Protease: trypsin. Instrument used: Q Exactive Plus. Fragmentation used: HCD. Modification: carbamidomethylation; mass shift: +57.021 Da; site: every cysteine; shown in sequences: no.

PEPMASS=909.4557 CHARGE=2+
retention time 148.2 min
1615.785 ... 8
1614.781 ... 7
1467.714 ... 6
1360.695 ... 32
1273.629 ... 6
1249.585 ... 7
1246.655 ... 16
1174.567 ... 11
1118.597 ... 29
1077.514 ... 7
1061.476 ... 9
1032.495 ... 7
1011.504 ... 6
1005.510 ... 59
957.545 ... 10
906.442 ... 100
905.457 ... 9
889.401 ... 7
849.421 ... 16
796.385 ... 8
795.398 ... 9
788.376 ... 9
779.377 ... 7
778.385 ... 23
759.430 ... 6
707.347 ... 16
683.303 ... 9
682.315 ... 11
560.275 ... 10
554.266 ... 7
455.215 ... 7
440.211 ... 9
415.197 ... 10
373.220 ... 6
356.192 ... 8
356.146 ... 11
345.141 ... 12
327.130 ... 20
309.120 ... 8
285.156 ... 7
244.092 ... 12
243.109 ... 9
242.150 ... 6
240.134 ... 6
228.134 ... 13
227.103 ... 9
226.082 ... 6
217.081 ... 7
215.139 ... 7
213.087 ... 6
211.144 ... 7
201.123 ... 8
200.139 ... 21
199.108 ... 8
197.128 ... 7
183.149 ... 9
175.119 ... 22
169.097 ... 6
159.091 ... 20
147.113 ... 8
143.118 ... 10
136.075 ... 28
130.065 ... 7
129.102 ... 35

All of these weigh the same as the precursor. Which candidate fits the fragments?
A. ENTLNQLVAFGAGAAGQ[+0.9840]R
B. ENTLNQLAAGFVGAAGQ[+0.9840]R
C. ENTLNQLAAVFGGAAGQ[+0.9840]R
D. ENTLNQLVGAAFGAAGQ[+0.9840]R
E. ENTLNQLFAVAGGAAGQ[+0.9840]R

Best fit: D
Matched b and y ions by option: 9 for A, 8 for B, 8 for C, 12 for D and 8 for E.

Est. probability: 95%
Assigned peaks: 906.44 = y10, 1005.51 = y11, 1360.70 = y14, 1118.60 = y12, 778.39 = y8, 175.12 = y1, 200.14 = int. LN-CO, 327.13 = b3-H2O, 707.35 = y7, 1246.66 = y13, 849.42 = y9, 228.13 = int. LN, 345.14 = b3, 244.09 = b2, 682.32 = b6-H2O, 560.28 = y6, 415.20 = y4-NH3, 440.21 = b4-H2O, 683.30 = b6-NH3, 243.11 = int. NQ, 795.40 = b7-H2O, 356.19 = int. LNQ, 796.39 = b7-NH3, 215.14 = int. TL, 197.13 = int. TL-H2O, 226.08 = b2-H2O, 242.15 = int. QL